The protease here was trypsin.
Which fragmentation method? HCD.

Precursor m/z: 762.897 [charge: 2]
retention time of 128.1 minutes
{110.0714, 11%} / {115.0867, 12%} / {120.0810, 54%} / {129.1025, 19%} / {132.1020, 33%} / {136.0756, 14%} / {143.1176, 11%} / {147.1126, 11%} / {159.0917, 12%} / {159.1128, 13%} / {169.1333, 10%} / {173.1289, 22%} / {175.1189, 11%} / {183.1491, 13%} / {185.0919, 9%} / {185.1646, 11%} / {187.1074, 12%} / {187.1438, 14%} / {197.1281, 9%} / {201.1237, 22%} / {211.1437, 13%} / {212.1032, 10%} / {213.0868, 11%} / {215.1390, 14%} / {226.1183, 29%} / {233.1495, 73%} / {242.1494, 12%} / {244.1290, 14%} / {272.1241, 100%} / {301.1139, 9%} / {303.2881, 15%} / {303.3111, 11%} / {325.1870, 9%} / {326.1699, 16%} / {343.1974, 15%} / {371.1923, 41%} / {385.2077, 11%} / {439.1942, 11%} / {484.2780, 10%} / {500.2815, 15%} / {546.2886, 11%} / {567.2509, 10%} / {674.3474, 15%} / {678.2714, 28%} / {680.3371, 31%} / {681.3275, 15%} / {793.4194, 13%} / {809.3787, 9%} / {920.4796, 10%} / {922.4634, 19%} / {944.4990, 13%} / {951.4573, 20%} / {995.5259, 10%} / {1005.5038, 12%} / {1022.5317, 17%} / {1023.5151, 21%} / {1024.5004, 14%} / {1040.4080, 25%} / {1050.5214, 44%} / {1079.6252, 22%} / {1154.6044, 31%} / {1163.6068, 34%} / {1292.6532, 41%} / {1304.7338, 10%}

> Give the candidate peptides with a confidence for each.
GDVVLQSDHVIETL
Confidence in the match: very strong, 99%
Other possibilities: nothing close

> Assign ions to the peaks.
immonium H 110.07 | y1 132.10 | y2-H2O 215.14 | y2 233.15 | int(LQ) 242.15 | a3 244.13 | b3 272.12 | a4 343.20 | b4 371.19 | int(SDHV) 439.19 | b5 484.28 | b9 951.46 | a10 1022.53 | y9-H2O 1023.52 | y9-NH3 1024.50 | b10 1050.52 | y10 1154.60 | b11 1163.61 | b12 1292.65

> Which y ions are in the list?
y1, y2 and y10.

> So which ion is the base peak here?
m/z: 272.1241 | Ion: b3 | Description: the first 3 residues (GDV), charge 1+